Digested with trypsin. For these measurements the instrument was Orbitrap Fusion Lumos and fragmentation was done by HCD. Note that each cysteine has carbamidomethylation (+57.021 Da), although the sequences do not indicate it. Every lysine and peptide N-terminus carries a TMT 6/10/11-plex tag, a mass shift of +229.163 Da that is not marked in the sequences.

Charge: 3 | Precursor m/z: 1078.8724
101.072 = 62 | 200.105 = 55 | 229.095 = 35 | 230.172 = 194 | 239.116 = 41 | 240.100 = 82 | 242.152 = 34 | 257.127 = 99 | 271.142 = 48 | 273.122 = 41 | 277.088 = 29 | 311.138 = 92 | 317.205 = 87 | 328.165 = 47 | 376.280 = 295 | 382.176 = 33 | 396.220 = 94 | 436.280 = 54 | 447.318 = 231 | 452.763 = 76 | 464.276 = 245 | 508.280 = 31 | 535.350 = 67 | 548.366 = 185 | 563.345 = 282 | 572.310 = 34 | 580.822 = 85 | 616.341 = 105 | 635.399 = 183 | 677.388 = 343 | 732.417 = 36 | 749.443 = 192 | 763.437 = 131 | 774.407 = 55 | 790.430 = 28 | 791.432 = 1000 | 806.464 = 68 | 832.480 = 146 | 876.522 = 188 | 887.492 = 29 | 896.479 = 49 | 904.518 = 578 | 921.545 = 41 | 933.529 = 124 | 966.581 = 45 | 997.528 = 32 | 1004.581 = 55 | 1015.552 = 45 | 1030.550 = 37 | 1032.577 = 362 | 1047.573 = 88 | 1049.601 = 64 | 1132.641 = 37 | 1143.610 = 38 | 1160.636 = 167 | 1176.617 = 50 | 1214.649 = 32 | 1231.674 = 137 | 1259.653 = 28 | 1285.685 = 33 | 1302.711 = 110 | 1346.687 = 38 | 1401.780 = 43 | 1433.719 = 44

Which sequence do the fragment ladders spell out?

The precursor has m/z 1078.8724 and charge 3+, which gives a neutral mass of 3233.595 Da.

y series read C-terminus first; origin at water plus a proton (19.018):
y1 376.280: +357.262 = K(+229.16)
y2 447.318: +71.038 = A
y3 548.366: +101.048 = T
y4 635.399: +87.033 = S
y5 749.443: +114.044 = N
y6 896.479: +147.036 = M(+15.99)
y7 997.528: +101.049 = T
Subtract the last y ion from the whole peptide (MH+): 2237.07 = a stretch that the mass alone does not identify

b ions, from the N-terminus, starting at a proton (1.007):
b1 317.205: +316.198 = S with the terminal +229.16
b2 464.276: +147.071 = F
b3 563.345: +99.069 = V
b4 677.388: +114.043 = N
b5 791.432: +114.044 = N
b6 904.518: +113.086 = L/I
b7 1032.577: +128.059 = Q
b8 1160.636: +128.059 = Q
b9 1231.674: +71.038 = A
b10 1302.711: +71.037 = A
b11 1401.780: +99.069 = V

Across the two ladders, b 1401.780 to the complement of y 997.528: 836.30 = a stretch that the mass alone does not identify

Partial sequence: SFVNNLQQAAV[836.30 Da]TM(ox)NSTAK. Read L as L or I.

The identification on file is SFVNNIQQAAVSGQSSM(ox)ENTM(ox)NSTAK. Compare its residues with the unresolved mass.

836.30 Da is SGQSSM(ox)EN, whose residues add up to 836.297.
Calculated mass 3233.570 Da; observed 3233.595 Da.

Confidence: near certain
Fragment ions: 101.072 -> Q immonium | 200.105 -> internal QA | 229.095 -> internal NN | 230.172 -> intact tag | 242.152 -> internal IQ | 257.127 -> internal QQ | 271.142 -> internal QAA | 273.122 -> internal SGQ | 277.088 -> internal M(ox)E | 317.205 -> b_1 | 328.165 -> internal VNN | 376.280 -> y_1 | 436.280 -> a_2 | 447.318 -> y_2 | 464.276 -> b_2 | 535.350 -> a_3 | 548.366 -> y_3 | 563.345 -> b_3 | 635.399 -> y_4 | 677.388 -> b_4 | 732.417 -> y_5-NH3 | 749.443 -> y_5 | 763.437 -> a_5 | 774.407 -> b_5-NH3 | 791.432 -> b_5 | 832.480 -> y_6-CH4SO | 876.522 -> a_6 | 887.492 -> b_6-NH3 | 896.479 -> y_6 | 904.518 -> b_6 | 933.529 -> y_7-CH4SO | 997.528 -> y_7 | 1004.581 -> a_7 | 1015.552 -> b_7-NH3 | 1032.577 -> b_7 | 1047.573 -> y_8-CH4SO | 1132.641 -> a_8 | 1143.610 -> b_8-NH3 | 1160.636 -> b_8 | 1176.617 -> y_9-CH4SO | 1214.649 -> b_9-NH3 | 1231.674 -> b_9 | 1285.685 -> b_10-NH3 | 1302.711 -> b_10 | 1401.780 -> b_11